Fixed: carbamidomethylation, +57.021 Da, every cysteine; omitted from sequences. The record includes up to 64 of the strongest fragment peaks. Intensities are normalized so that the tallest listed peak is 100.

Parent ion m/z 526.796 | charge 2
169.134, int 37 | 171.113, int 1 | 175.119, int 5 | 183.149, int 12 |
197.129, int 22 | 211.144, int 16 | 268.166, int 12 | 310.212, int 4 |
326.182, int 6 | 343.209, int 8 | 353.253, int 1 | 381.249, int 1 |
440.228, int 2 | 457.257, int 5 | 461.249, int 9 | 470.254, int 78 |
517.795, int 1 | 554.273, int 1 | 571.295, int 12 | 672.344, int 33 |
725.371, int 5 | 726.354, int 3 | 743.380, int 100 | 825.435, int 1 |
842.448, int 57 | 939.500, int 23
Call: IPVATNNPAR (prob. 99%)
Modifications: none; Intensity explained: 100%; Protein match: Sialic acid-binding Ig-like lectin 12 (SIGLEC12, Q96PQ1); Position in protein: 74-83
Identified fragments:
- 175.119: y1
- 343.209: y3
- 457.257: y4
- 571.295: y5
- 672.344: y6
- 743.380: y7
- 842.448: y8
- 939.500: y9
- 470.254: y9 2+
- 211.144: b2
- 310.212: b3
- 381.249: b4
- 326.182: y3-NH3
- 440.228: y4-NH3
- 554.273: y5-NH3
- 725.371: y7-H2O
- 726.354: y7-NH3
- 461.249: y9-H2O 2+
- 183.149: a2
- 353.253: a4
- 517.795: parent-H2O 2+
- 169.134: int PV-CO
- 171.113: int VA
- 197.129: int PV
- 268.166: int PVA

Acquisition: Sample: Homo sapiens. Fragmentation was done with HCD.